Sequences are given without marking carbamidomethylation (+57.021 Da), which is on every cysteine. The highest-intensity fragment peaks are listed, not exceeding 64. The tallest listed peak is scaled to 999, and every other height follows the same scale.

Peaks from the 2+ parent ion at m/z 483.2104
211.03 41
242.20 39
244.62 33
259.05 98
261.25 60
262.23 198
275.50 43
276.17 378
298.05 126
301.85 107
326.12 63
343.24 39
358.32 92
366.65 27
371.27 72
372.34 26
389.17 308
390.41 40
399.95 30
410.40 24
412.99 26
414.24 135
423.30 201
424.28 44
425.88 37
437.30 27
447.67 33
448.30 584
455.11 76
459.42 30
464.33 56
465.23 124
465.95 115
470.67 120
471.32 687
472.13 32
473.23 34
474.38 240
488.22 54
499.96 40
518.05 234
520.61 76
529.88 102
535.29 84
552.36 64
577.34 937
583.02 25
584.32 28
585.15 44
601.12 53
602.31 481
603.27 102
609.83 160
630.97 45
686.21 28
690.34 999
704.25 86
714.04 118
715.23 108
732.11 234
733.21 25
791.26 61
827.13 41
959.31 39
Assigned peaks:
- y2, 262.23
- b2, 276.17
- b3-H2O, 371.27
- b3-H2O+i, 372.34
- b3, 389.17
- y6^2, 425.88
- y3, 448.30
- p-H2O^2, 474.38
- y4, 577.34
- y5, 690.34
- b5, 704.25
Call: DCLEWSR (prob. 99%)
PTMs: only the fixed ones
Elemental formula: C40H60N12O14S
Intensity explained: 44%
Bonds covered: 5 of 6
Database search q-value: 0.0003
Observed mass: 964.406 Da
Order not shown by the fragments: S6-R7

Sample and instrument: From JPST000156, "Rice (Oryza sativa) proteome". Sample species: Oryza sativa. Sample conditions: material: undifferentiated cultured cells; extract: tryptic digest; fraction: IEF fraction 1. Protease for the digest: trypsin. Source instrument: LTQ Orbitrap. MS2 resolution: low (0.5 m/z tolerance).